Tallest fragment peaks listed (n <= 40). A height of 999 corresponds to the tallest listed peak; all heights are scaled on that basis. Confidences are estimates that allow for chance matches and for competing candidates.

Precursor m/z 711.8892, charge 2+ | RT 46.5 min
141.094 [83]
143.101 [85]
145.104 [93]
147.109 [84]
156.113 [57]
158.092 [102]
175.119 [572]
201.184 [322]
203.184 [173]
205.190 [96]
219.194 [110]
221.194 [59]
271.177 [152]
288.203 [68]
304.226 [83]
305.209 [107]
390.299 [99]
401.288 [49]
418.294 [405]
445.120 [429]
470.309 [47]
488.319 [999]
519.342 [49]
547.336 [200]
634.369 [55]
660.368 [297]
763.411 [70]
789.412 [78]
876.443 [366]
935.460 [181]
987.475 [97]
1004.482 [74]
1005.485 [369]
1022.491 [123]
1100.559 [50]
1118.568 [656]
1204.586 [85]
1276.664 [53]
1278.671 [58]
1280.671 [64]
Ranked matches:
#1 (+304.21)-LESEGDSLLR (99%)
Mods: an iTRAQ 8-plex tag on the N-terminus
Elemental formula: C53[13C]7H103N16[15N]O22
Monoisotopic mass: 1421.7669 Da
Precursor mass error: -2.1 ppm
Share of listed intensity explained: 63%
From protein: Protein transport protein Sec31A (Sec31a, Q9Z2Q1)
Residues: 676-685
Observed mass: 1421.764 Da
Marked peaks:
158.092 → y1-NH3
175.119 → y1
271.177 → y2-NH3
288.203 → y2
305.209 → whole tag
390.299 → a1
401.288 → y3
418.294 → b1
470.309 → y4-H2O
488.319 → y4
519.342 → a2
547.336 → b2
634.369 → b3
660.368 → y6
763.411 → b4
789.412 → y7
876.443 → y8
935.460 → b6
987.475 → y9-H2O
1004.482 → b7-H2O
1005.485 → y9
1022.491 → b7

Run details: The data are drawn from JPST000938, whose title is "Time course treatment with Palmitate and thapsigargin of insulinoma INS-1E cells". The biological source of the sample is Rattus rattus. Experimental condition: material: INS-1E insulinoma cells; strain: INS-1E. The protein sample was treated with trypsin for digestion. Instrument: LTQ Orbitrap Velos, HCD.